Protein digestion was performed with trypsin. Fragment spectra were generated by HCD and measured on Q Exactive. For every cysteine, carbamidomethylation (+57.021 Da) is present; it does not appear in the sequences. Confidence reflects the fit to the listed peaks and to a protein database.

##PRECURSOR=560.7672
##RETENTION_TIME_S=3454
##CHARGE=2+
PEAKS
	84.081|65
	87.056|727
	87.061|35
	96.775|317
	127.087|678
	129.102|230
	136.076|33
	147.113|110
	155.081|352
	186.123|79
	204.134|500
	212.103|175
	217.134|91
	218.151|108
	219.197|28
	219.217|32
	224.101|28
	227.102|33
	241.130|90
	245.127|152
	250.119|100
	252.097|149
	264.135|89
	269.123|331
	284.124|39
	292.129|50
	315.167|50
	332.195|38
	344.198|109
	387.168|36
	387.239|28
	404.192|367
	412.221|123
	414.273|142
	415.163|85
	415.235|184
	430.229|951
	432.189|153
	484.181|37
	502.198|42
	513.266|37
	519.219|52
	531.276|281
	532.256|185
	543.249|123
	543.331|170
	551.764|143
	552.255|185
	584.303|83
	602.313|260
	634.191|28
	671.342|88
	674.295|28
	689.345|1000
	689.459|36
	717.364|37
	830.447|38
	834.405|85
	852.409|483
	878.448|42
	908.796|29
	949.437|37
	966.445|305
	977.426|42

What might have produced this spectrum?
GPNYSATPEGK (0.99)

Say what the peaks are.
84.081: imm. K-NH3
87.056: imm. N
127.087: a2
129.102: y1-H2O
136.076: imm. Y
147.113: y1
155.081: b2
186.123: y2-H2O
204.134: y2
212.103: int(PN)
227.102: int(PE)
241.130: a3
252.097: b3-NH3
269.123: b3
284.124: int(PEG)
315.167: y3-H2O
404.192: a4
412.221: y4-H2O
415.163: b4-NH3
430.229: y4
432.189: b4
502.198: b5-NH3
513.266: y5-H2O
519.219: b5
531.276: y5
532.256: y10 2+
551.764: prec-H2O 2+
552.255: prec-NH3 2+
584.303: y6-H2O
602.313: y6
689.345: y7
834.405: y8-H2O
852.409: y8
966.445: y9

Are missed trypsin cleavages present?
No, none.

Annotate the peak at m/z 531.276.
That peak, m/z 531.276, is y5: the last 5 residues (TPEGK), charge 1+.

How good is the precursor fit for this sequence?
The calculated m/z comes out at 560.7671, for an error of +0.2 ppm.

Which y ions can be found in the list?
y1, y2, y4, y5, y6, y7, y8, y9 and y10.